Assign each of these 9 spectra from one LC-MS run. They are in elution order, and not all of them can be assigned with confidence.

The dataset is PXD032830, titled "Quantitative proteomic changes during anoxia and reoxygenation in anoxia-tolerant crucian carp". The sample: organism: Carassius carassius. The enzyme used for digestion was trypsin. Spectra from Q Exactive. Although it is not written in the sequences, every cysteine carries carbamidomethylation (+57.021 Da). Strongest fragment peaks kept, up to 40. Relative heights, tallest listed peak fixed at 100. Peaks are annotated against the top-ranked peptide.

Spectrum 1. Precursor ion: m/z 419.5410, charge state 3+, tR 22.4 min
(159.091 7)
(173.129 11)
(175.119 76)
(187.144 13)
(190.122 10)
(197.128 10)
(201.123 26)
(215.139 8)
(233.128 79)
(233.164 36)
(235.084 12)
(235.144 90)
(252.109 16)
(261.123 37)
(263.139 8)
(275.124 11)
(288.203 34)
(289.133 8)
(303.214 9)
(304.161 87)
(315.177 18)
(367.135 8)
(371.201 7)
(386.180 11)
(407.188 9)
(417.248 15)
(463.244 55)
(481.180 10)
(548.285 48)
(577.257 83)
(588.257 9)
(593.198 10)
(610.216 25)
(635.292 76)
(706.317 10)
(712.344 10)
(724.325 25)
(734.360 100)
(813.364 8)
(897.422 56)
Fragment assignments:
- y(1) +R, 175.12
- y(2) +K, 303.21
- y(3) +C, 463.24
- y(5) +GD, 635.29
- y(6) +V, 734.36
- y(7) +Y, 897.42
- b(2) +YV, 263.14
- a(2), 235.14
Candidates, best first:
  YVPYVGDCKR (very high)

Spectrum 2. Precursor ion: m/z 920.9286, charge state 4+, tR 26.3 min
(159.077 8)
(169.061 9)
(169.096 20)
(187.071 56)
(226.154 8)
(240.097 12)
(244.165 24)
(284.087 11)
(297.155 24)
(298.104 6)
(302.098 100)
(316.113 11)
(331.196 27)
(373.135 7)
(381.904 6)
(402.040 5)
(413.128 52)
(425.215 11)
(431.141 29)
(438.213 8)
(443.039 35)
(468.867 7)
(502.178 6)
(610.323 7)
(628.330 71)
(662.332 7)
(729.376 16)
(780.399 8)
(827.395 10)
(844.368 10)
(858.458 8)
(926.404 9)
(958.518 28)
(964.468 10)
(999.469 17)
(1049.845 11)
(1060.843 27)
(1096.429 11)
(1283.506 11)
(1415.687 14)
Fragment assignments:
- y(2) +PK, 244.17
- y(3) +S, 331.20
- y(6) +PAE, 628.33
- y(7) +T, 729.38
- y(9) +TK, 958.52
- y(13), 1415.69
- y(17)^2, 964.47
- b(2) +[Acetyl]-SG, 187.07
- b(3) +E, 316.11
- b(4) +D, 431.14
- b(5) +A, 502.18
- y(2)-18, 226.15
- y(6)-18, 610.32
- b(2)-18, 169.06
- b(3)-18, 298.10
- b(4)-18, 413.13
- a(2), 159.08
- int AP, 169.10
- int GED-18, 284.09
- int PAQ, 297.16
- int GED, 302.10
- int GEDA, 373.14
- int PAQQ, 425.22
Candidates, best first:
  [Acetyl]-SGEDAPAQQQNAEEQKQQQQAQEETKTPAESPK (high)

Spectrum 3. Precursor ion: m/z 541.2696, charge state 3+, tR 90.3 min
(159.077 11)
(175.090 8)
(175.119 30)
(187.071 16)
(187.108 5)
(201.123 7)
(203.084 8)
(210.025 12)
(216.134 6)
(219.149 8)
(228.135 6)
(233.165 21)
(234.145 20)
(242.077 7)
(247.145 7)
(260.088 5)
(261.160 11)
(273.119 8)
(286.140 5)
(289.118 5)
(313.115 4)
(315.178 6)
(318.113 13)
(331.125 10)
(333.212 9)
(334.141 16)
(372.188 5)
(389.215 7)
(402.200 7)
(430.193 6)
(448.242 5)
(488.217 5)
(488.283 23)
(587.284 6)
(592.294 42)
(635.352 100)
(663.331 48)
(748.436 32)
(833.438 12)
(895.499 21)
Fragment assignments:
- y(2) +SK, 234.15
- y(3) +V, 333.21
- y(4) +D, 448.24
- y(6) +GS, 592.29
- y(7) +A, 663.33
- y(9) +GI, 833.44
- b(2) +MA, 203.08
- b(3) +D, 318.11
- b(5) +IG, 488.22
- b(6) +V, 587.28
- y(2)-18, 216.13
- a(2), 175.09
- int GVA, 228.14
- int GSD-18, 242.08
- int GSD, 260.09
- int DIG, 286.14
- int AGSD, 331.13
Candidates, best first:
  MADIGVAMGIAGSDVSK (very high)
Further peaks fit a co-eluting peptide: GEFIFVVDR, 2+, precursor 541.29. Ions: y(1) 175.12, b(2) 187.07, b(3) 334.14, y(3) 389.22, y(4) 488.28, y(5) 635.35, y(6) 748.44, y(7) 895.50

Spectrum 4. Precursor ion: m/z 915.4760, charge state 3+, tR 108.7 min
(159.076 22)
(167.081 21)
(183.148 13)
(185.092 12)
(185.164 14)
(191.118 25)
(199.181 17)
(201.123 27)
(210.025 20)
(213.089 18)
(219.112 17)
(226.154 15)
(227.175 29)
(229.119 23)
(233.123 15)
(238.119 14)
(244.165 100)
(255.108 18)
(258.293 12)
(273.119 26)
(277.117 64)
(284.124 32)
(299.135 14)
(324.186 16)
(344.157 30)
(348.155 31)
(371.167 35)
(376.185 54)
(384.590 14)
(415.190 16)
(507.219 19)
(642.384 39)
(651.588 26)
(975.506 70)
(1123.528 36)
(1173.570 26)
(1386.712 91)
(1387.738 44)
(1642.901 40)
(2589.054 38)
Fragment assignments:
- y(2) +PK, 244.17
- y(6), 642.38
- y(9) +GEF, 975.51
- y(13), 1386.71
- b(2) +AS, 159.08
- b(4) +GQ, 344.16
- b(5) +A, 415.19
- y(2)-18, 226.15
- int SGQ-18, 255.11
- int SGQ, 273.12
- int APD, 284.12
- int AFE, 348.16
- int FEV, 376.19
Candidates, best first:
  ASGQAFEVILSPSAPDAKGEFPLSTPK (high)

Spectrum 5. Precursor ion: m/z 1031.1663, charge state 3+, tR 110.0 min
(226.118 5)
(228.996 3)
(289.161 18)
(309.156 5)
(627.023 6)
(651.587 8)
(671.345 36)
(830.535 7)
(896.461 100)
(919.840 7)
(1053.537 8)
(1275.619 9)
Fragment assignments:
- y(3) +GGR, 289.16
- y(7), 671.35
- y(9) +PQ, 896.46
- y(12) +YTD, 1275.62
- b(9), 1053.54
- int PQ, 226.12
Candidates, best first:
  KSEPQELLQLDGYTVDYTDPQPGLDGGR (low)

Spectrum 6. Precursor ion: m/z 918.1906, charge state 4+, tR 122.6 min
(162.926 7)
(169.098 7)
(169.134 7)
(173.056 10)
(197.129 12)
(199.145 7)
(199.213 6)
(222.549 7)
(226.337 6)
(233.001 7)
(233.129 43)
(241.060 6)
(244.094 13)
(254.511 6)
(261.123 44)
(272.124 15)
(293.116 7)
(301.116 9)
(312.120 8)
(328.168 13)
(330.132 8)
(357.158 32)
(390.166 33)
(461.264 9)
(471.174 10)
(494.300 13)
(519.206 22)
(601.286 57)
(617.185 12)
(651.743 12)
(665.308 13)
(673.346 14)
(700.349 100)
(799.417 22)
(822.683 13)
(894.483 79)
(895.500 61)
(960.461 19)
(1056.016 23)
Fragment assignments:
- y(4), 494.30
- y(8), 894.48
- y(19)^2, 1056.02
- b(3) +CPV, 357.16
- b(5) +ML, 601.29
- b(6) +V, 700.35
- b(7) +V, 799.42
- int AP, 169.10
- int PV-28, 169.13
- int GD, 173.06
- int PV, 197.13
- int VV, 199.15
- int PY-28, 233.13
- int DQ, 244.09
- int PY, 261.12
- int VGD, 272.12
- int GDQ, 301.12
- int PVM, 328.17
- int PYE, 390.17
- int PYEE, 519.21
Candidates, best first:
  CPVMLVVGDQAPYEEAAVECNSKLDPTTTSFLK (low)

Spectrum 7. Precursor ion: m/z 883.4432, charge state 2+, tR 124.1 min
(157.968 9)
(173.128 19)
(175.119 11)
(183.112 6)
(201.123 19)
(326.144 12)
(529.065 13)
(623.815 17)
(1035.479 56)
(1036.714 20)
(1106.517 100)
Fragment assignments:
- y(1) +R, 175.12
- y(9), 1035.48
- y(10) +A, 1106.52
- b(2) +SL, 201.12
- b(2)-18, 183.11
- a(2), 173.13
Candidates, best first:
  SLFAQLAGEDMEISVR (high)

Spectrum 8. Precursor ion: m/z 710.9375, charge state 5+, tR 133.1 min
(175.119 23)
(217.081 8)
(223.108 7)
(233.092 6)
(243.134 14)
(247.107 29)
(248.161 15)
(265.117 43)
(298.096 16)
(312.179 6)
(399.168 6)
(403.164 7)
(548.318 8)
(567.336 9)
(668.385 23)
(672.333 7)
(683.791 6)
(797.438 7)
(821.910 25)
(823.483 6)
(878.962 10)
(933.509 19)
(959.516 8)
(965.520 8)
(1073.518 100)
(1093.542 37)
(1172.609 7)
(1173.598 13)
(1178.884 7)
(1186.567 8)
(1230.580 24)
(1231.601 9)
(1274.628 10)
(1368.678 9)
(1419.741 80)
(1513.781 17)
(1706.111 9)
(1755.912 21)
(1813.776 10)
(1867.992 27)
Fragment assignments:
- y(1) +R, 175.12
- y(2) +H, 312.18
- y(5) +GVV, 567.34
- y(6) +T, 668.39
- y(8) +HQ, 933.51
- y(9) +C, 1093.54
- y(10) +H, 1230.58
- y(11)^2 +L, 672.33
- y(13) +AV, 1513.78
- y(14)^2 +E, 821.91
- y(15) +L, 1755.91
- a(2), 265.12
Candidates, best first:
  EYYSEADASHCIQQILEAVLHCHQTGVVHR (high)

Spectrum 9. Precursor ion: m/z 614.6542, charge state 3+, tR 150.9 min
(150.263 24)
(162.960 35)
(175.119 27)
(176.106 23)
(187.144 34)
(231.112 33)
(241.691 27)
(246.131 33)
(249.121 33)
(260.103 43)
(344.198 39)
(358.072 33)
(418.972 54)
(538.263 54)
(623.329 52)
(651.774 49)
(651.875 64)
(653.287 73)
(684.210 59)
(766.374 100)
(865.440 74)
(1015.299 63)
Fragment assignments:
- y(1) +R, 175.12
- y(4) +EFS, 538.26
- y(5) +D, 653.29
- y(6) +L, 766.37
- y(7) +V, 865.44
- b(2) +VC, 260.10
Candidates, best first:
  VCFTLLDKVLDEFSR (high)